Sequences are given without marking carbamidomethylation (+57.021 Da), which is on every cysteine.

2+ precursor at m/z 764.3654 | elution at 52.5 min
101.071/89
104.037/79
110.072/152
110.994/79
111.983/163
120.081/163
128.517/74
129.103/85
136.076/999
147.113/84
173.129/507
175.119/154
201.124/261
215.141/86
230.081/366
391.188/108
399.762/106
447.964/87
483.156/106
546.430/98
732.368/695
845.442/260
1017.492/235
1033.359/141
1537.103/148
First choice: SIYM[Oxidation]GDIPLMTDR
P(correct): 99%
Calculated mass: 1526.7109 Da
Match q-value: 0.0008
Observed mass: 1526.716 Da
Peak identities:
* 136.08 = immonium Y
* 173.13 = a2
* 175.12 = y1
* 201.12 = b2
* 391.19 = y3
* 732.37 = y6
* 845.44 = y7
* 1017.49 = y9

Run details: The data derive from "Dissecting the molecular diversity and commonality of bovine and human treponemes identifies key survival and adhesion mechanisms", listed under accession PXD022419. Sample conditions: organism: Treponema pedis; material: cell pellet. Digested with trypsin. MS instrument: Q Exactive.